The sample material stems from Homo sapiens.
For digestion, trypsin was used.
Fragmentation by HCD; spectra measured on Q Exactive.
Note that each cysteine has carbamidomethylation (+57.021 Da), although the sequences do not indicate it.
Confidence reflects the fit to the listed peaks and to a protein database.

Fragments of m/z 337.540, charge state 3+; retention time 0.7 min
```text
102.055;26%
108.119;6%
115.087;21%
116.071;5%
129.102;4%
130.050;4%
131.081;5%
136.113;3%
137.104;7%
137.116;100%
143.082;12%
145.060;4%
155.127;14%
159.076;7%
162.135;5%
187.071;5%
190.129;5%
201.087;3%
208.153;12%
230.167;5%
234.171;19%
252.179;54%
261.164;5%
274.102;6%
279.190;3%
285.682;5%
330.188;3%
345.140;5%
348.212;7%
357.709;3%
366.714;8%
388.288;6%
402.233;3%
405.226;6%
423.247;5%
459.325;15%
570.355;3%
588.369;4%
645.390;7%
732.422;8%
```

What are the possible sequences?
K(+8)AASGEAK(+8)PK(+8) - confident, 99%

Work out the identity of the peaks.
- y(1), 155.127
- y(2), 252.179
- y(3), 388.288
- y(4), 459.325
- y(4)++, 230.167
- y(5), 588.369
- y(6), 645.390
- y(7), 732.422
- y(7)++, 366.714
- y(8)++, 402.233
- b(2), 208.153
- b(3), 279.190
- b(5), 423.247
- y(1)-H2O, 137.116
- y(2)-H2O, 234.171
- y(5)-H2O, 570.355
- y(5)-H2O++, 285.682
- y(7)-H2O++, 357.709
- b(4)-H2O, 348.212
- int. SGE, 274.102
- int. ASGE, 345.140
- Imm-E, 102.055

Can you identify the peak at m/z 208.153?
The ion at m/z 208.153 is b(2), corresponding to the first 2 residues (KA), charge 1+.

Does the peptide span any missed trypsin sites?
None.

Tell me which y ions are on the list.
y1, y2, y3, y4, y5, y6, y7 and y8.